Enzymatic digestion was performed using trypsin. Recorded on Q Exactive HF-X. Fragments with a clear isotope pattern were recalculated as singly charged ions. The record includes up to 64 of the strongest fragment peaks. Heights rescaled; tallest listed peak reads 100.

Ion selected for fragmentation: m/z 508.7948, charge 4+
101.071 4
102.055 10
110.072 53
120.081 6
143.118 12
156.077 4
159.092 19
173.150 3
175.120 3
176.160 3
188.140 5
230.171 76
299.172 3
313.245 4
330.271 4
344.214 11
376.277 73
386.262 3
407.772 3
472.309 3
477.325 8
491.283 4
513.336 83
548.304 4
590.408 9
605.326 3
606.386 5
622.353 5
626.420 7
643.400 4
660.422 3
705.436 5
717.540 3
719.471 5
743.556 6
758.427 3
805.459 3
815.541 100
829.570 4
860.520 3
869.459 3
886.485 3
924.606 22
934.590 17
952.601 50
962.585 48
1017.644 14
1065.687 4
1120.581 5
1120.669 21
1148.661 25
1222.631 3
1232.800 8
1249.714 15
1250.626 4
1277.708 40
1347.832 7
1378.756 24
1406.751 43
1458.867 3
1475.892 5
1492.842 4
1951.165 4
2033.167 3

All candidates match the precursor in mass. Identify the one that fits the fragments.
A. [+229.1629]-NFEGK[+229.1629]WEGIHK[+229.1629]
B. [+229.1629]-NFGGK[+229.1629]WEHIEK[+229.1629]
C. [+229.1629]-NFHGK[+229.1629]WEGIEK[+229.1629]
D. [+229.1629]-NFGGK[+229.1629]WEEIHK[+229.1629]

Option D. Matched b and y ions: 6 for A, 8 for B, 3 for C and 11 for D.

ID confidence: confident
Explained peaks:
m/z 376.28: y1
m/z 513.34: y2
m/z 626.42: y3
m/z 344.21: b1
m/z 491.28: b2
m/z 548.30: b3
m/z 605.33: b4
m/z 962.59: b5
m/z 1148.66: b6
m/z 1277.71: b7
m/z 1406.75: b8
m/z 934.59: a5
m/z 1120.67: a6
m/z 1249.71: a7
m/z 1378.76: a8
m/z 472.31: int(GGK[+229.1629])
m/z 102.06: imm. E
m/z 110.07: imm. H
m/z 120.08: imm. F
m/z 159.09: imm. W
m/z 230.17: tag ion